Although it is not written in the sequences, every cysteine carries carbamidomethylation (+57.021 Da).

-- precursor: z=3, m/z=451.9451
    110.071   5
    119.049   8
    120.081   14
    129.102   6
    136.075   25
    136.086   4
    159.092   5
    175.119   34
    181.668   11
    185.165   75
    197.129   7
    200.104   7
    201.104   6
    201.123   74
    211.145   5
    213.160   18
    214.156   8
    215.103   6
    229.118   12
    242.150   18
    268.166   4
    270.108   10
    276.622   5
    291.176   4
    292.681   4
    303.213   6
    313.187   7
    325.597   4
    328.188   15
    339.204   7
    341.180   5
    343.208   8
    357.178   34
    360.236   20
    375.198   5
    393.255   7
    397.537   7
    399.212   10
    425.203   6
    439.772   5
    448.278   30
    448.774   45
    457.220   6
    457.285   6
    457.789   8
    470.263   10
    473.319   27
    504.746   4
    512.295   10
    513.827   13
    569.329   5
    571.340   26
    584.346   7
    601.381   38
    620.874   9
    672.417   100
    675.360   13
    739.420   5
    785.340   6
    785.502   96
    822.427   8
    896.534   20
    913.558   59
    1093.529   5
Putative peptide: IVDIQLAQLGKR
Assignment confidence: secure, 99%
Elemental formula: C60H108N18O17; Monoisotopic mass: 1352.8140 Da; Mass error: -0.4 ppm; Share of listed intensity explained: 75%; Bond coverage: 11 of 11; Protein: Chaperone protein ClpB (clpB, P9WPD1)
What each peak is:
    110.071   5 (none)
    119.049   8 (none)
    120.081   14 (none)
    129.102   6 (none)
    136.075   25 (none)
    136.086   4 (none)
    159.092   5 (none)
    175.119   34 (y1+)
    181.668   11 (none)
    185.165   75 (a2+)
    197.129   7 (none)
    200.104   7 (int(AQ))
    201.104   6 (none)
    201.123   74 (int(DI-CO))
    211.145   5 (none)
    213.160   18 (b2+)
    214.156   8 (int(IQ-CO))
    215.103   6 (int(VD))
    229.118   12 (int(DI))
    242.150   18 (int(IQ))
    268.166   4 (none)
    270.108   10 (none)
    276.622   5 (none)
    291.176   4 (none)
    292.681   4 (y5-NH3++)
    303.213   6 (y2+)
    313.187   7 (int(QLA))
    325.597   4 (none)
    328.188   15 (b3+)
    339.204   7 (none)
    341.180   5 (none)
    343.208   8 (y3-NH3+)
    357.178   34 (int(DIQ))
    360.236   20 (y3+)
    375.198   5 (none)
    393.255   7 (y7++)
    397.537   7 (none)
    399.212   10 (none)
    425.203   6 (none)
    439.772   5 (none)
    448.278   30 (none)
    448.774   45 (y8-NH3++)
    457.220   6 (none)
    457.285   6 (y8++)
    457.789   8 (none)
    470.263   10 (int(DIQL))
    473.319   27 (y4+)
    504.746   4 (none)
    512.295   10 (none)
    513.827   13 (y9++)
    569.329   5 (b5+)
    571.340   26 (y10++)
    584.346   7 (y5-NH3+)
    601.381   38 (y5+)
    620.874   9 (y11++)
    672.417   100 (y6+)
    675.360   13 (none)
    739.420   5 (none)
    785.340   6 (none)
    785.502   96 (y7+)
    822.427   8 (none)
    896.534   20 (y8-NH3+)
    913.558   59 (y8+)
    1093.529   5 (none)

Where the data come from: Sample source (organism): Mycobacterium tuberculosis H37Rv. The protein sample was treated with trypsin for digestion. The data come from Orbitrap Eclipse.